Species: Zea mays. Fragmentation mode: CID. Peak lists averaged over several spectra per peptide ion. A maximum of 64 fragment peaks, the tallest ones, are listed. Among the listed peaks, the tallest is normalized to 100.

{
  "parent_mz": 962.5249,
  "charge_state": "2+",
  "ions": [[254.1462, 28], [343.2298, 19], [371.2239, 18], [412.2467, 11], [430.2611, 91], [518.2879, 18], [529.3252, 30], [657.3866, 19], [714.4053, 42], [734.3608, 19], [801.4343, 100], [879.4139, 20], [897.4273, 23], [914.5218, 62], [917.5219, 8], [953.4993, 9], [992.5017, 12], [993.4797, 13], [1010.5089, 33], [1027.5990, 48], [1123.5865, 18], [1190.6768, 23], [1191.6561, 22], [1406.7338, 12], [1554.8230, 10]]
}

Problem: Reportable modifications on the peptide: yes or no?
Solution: No reportable modification.

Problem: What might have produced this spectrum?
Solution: ASLVFSEYLLSGQVPSVK, 99%

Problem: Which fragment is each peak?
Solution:
254.1462 → b3-H2O
343.2298 → a4
371.2239 → b4
412.2467 → y4-H2O
430.2611 → y4
518.2879 → b5
529.3252 → y5
657.3866 → y6
714.4053 → y7
734.3608 → b7
801.4343 → y8
879.4139 → b8-H2O
897.4273 → b8
914.5218 → y9
953.4993 → parent-H2O(2+)
992.5017 → b9-H2O
1010.5089 → b9
1027.5990 → y10
1123.5865 → b10
1190.6768 → y11
1406.7338 → y13

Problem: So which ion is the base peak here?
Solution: The peak at m/z 801.4343 belongs to y8, i.e. the last 8 residues (SGQVPSVK), charge 1+.

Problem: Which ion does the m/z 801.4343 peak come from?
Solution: m/z: 801.4343 | Ion: y8 | Description: the last 8 residues (SGQVPSVK), charge 1+